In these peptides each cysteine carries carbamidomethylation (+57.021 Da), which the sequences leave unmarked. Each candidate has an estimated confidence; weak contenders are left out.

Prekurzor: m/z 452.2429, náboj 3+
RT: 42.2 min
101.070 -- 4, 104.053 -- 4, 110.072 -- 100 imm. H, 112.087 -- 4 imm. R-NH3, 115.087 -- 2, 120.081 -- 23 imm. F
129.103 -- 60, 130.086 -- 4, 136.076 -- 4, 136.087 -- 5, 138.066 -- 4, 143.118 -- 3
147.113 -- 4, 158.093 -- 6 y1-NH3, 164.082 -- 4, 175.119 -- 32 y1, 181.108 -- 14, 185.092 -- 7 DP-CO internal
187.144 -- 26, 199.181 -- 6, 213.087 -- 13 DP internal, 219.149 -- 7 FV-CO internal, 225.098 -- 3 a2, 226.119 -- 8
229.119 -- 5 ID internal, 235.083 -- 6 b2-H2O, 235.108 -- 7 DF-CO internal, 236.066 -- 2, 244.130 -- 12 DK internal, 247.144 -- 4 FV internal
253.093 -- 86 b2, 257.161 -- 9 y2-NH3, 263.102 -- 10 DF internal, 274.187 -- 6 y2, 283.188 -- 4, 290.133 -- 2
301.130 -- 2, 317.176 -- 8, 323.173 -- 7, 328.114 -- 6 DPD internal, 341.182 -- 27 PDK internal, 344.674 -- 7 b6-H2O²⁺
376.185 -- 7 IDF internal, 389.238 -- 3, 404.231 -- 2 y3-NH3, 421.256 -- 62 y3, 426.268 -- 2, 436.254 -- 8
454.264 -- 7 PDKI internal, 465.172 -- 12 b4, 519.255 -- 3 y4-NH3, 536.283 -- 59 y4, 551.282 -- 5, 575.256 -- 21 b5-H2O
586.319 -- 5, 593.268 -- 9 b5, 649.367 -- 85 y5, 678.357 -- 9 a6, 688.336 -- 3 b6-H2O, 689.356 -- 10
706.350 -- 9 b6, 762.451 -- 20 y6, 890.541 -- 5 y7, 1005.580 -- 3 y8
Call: HDPDKIIDFVR - 99%
PTMs: none | Intensity explained: 77% | Protein match: Malate dehydrogenase (TPE_1890, S6A8T0) | Residues: 156-166 | Precursor neutral mass: 1353.707 Da

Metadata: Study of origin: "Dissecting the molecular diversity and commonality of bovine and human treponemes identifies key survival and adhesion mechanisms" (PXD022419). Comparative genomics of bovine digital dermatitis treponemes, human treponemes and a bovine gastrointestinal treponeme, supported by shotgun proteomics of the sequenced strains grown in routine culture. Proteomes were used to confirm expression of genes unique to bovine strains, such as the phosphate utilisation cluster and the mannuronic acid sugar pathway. Sample conditions: organism: Treponema pedis; material: cell pellet. Proteolysis: trypsin. Instrument of acquisition: Q Exactive.